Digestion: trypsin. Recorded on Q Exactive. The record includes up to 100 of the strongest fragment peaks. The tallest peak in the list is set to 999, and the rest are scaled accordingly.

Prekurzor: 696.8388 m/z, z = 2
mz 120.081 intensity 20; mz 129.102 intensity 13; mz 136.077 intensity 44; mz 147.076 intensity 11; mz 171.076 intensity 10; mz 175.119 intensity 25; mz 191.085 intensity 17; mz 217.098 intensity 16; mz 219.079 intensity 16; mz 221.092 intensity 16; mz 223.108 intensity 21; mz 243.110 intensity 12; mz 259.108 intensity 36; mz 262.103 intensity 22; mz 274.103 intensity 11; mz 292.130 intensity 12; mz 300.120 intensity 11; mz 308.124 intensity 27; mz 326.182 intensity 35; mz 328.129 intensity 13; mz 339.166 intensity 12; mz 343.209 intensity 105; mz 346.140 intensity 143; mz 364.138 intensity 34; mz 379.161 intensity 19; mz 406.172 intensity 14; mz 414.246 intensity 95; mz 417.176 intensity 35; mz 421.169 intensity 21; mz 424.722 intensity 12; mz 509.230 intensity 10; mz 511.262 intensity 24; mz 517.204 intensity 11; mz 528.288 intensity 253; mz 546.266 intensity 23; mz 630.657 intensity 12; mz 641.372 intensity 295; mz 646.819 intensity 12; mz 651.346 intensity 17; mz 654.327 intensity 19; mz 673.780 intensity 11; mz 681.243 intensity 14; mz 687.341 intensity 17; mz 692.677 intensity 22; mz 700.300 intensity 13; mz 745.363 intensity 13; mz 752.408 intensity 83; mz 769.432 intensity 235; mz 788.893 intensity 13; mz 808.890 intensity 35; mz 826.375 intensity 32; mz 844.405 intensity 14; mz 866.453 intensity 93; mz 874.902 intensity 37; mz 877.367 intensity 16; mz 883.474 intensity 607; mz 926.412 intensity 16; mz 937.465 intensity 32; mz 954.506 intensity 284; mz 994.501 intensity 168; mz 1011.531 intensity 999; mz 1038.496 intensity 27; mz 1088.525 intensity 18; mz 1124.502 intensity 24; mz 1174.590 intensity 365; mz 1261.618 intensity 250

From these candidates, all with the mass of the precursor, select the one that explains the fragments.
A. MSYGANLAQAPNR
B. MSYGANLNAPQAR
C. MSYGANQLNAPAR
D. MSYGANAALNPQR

Option C, MSYGANQLNAPAR. Matching the b and y ions to the spectrum gives 8 for A, 8 for B, 12 for C and 8 for D.

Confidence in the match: near certain, 99%
Peaks accounted for: [(136.077, "immonium Y"), (175.119, "y1"), (191.085, "a2"), (219.079, "b2"), (221.092, "internal YG"), (243.110, "internal NQ"), (292.130, "internal YGA"), (308.124, "internal SYG"), (326.182, "y3-NH3"), (343.209, "y3"), (379.161, "internal SYGA"), (406.172, "internal YGAN"), (414.246, "y4"), (511.262, "y5-NH3"), (528.288, "y5"), (641.372, "y6"), (752.408, "y7-NH3"), (769.432, "y7"), (866.453, "y8-NH3"), (883.474, "y8"), (954.506, "y9"), (994.501, "y10-NH3"), (1011.531, "y10"), (1174.590, "y11"), (1261.618, "y12")]